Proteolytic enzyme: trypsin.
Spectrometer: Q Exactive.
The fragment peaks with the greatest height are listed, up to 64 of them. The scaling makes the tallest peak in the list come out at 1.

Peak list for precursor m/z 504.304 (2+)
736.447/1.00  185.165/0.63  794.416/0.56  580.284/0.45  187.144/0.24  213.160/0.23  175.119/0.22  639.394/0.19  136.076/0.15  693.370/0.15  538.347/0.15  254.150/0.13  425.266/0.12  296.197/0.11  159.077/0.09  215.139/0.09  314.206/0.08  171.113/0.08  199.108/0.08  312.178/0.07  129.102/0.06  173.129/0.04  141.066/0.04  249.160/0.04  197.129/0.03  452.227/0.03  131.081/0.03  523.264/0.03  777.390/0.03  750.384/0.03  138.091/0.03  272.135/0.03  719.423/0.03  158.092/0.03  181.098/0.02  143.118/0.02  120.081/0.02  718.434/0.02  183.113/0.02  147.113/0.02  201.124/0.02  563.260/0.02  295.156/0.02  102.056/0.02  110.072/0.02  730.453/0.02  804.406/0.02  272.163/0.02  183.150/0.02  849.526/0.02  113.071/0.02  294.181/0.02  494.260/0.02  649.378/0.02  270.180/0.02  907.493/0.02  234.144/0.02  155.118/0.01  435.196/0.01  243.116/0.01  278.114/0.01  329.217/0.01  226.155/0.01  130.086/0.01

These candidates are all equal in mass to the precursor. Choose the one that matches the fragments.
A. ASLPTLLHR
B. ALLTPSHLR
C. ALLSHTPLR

Candidate A. Matched b and y ion counts: 9 for A, 2 for B and 2 for C.

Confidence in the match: firm
Labelled peaks: 110.072 (Imm-H), 131.081 (a2), 141.066 (b2-H2O), 158.092 (y1-NH3), 159.077 (b2), 175.119 (y1), 254.150 (b3-H2O), 272.163 (b3), 312.178 (y2), 425.266 (y3), 538.347 (y4), 639.394 (y5), 718.434 (y6-H2O), 719.423 (y6-NH3), 736.447 (y6), 849.526 (y7)